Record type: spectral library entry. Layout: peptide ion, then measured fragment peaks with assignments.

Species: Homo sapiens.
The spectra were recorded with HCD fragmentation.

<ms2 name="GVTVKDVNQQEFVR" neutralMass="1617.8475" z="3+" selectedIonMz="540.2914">
<mass>100.112 101.071 102.055 110.071 117.102 120.081 129.066 129.102 130.086 133.043 136.076 147.113 157.097 161.092 173.128 175.119 187.144 189.086 201.123 258.145 262.117 272.172 288.203 381.189 401.286 421.256 514.368 550.299 615.298 631.831 632.324 638.854 643.412 661.319 678.355 686.398 743.440 789.386 802.371 962.409</mass>
<I>77 91 75 181 76 325 86 1000 119 90 207 200 127 58 147 279 47 82 85 48 85 98 70 71 48 92 64 101 49 78 56 51 92 78 93 51 82 81 66 89</I>
<annotation>"" "immonium Q" "immonium E" "" "" "immonium F" "" "a2" "" "" "" "" "b2" "" "internal VT-CO" "y1" "" "" "internal VT" "b3" "" "" "" "" "" "y3" "" "y4" "" "y10++" "" "" "" "" "y5" "" "" "y6-NH3" "" ""</annotation>
</ms2>
How sure: confident